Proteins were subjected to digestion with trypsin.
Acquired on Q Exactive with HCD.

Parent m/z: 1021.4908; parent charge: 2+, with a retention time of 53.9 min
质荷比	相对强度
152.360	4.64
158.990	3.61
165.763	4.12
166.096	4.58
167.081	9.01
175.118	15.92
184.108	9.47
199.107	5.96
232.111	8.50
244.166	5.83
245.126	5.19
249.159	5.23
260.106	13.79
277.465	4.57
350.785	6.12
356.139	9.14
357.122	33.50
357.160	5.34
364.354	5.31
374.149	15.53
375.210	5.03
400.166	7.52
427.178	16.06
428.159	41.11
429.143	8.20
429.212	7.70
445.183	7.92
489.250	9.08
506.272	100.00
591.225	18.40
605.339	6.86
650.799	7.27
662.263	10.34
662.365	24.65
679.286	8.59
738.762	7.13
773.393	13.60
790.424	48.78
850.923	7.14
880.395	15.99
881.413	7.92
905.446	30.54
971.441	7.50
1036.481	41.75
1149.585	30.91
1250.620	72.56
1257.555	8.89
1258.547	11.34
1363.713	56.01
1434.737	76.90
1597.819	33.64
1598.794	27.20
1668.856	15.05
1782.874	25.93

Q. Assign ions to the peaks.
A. 175.118 is y1 +R | 506.272 is y4 +PFS | 605.339 is y5 +V | 662.365 is y6 +G | 790.424 is y7 +Q | 905.446 is y8 +D | 1036.481 is y9 +M | 1149.585 is y10 +L | 1250.620 is y11 +T | 1363.713 is y12 +L | 1434.737 is y13 +A | 1597.819 is y14 +Y | 1668.856 is y15 +A | 1782.874 is y16 +N | 260.106 is b2 +QM | 374.149 is b3 +N | 445.183 is b4 +A | 679.286 is b6 +YA | 245.126 is y2-NH3 | 489.250 is y4-NH3 | 773.393 is y7-NH3 | 356.139 is b3-H2O | 357.122 is b3-NH3 | 427.178 is b4-H2O | 428.159 is b4-NH3 | 591.225 is b5-NH3 | 662.263 is b6-NH3 | 232.111 is a2

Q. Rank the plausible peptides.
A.
1. QMNAYALTLMDQGVPFSR	90%

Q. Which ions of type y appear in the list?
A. y1, y4, y5, y6, y7, y8, y9, y10, y11, y12, y13, y14, y15 and y16.